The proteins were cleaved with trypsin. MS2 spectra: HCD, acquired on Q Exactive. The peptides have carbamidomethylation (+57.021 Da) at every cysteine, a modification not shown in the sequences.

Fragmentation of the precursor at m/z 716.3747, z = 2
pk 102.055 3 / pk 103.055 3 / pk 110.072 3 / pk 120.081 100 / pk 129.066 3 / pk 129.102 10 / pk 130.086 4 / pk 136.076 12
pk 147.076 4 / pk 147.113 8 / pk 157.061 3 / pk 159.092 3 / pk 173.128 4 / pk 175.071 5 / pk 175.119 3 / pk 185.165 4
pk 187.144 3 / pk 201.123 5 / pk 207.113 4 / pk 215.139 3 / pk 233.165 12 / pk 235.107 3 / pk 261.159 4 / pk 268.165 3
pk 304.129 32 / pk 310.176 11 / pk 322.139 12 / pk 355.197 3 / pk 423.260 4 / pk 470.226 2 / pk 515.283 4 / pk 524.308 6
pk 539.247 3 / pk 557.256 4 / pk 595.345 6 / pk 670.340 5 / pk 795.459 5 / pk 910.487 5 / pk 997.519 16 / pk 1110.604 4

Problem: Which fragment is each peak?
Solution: y1 +K at 147.11, y2 +Y at 310.18, y3 +I at 423.26, y4 +T at 524.31, y5 +A at 595.35, y7 +SI at 795.46, y8 +D at 910.49, y9 +S at 997.52, y10 +L at 1110.60, b2 +SS at 175.07, b3 +F at 322.14, y1-H2O at 129.10, y1-NH3 at 130.09, b2-H2O at 157.06, b3-H2O at 304.13, a2 at 147.08, int(LS-CO) at 173.13, int(TI-CO) at 187.14, int(LS) at 201.12, int(SF-CO) at 207.11, int(TI) at 215.14, int(FL-CO) at 233.17, int(SF) at 235.11, int(FL) at 261.16, immonium F at 120.08, immonium Y at 136.08

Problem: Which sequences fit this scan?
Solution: SSFLSDSIATIYK
How sure: confident

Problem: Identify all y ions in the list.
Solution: y1, y2, y3, y4, y5, y7, y8, y9 and y10.

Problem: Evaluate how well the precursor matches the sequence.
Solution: That is an error of +3.9 ppm, since the calculated m/z is 716.3719.

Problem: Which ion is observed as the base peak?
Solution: The peak at m/z 120.081 belongs to immonium F, i.e. the immonium ion of phenylalanine.